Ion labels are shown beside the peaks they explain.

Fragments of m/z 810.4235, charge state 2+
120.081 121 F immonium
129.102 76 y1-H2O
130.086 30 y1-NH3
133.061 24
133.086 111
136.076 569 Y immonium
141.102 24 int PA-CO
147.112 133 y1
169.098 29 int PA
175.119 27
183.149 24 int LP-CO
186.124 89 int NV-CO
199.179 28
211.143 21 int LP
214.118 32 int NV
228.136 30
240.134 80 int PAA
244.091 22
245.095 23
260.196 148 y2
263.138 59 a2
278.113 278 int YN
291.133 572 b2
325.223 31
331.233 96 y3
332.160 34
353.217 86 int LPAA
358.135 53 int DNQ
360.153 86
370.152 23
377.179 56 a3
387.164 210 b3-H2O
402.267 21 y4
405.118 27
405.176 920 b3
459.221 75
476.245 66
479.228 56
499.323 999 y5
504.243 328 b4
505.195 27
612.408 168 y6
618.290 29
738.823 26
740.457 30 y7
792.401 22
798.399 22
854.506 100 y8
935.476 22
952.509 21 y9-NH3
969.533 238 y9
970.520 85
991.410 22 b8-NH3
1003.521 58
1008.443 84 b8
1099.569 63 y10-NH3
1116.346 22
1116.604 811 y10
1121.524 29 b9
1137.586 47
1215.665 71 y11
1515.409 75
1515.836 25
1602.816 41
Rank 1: (+27.99)-VYNVFDNQLPAALK
P(correct): 80%

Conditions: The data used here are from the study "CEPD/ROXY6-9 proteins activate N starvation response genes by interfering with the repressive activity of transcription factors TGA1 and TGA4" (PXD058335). The sample is from Arabidopsis thaliana. Recorded for this sample: strain: Col-0; material: root; treatment: biotin 150 µM, 1 h; extract: streptavidin pull-down of biotinylated proteins. Protease for the digest: trypsin. For these measurements the instrument was Q Exactive HF. Note that fragments of known charge are reported as if singly charged.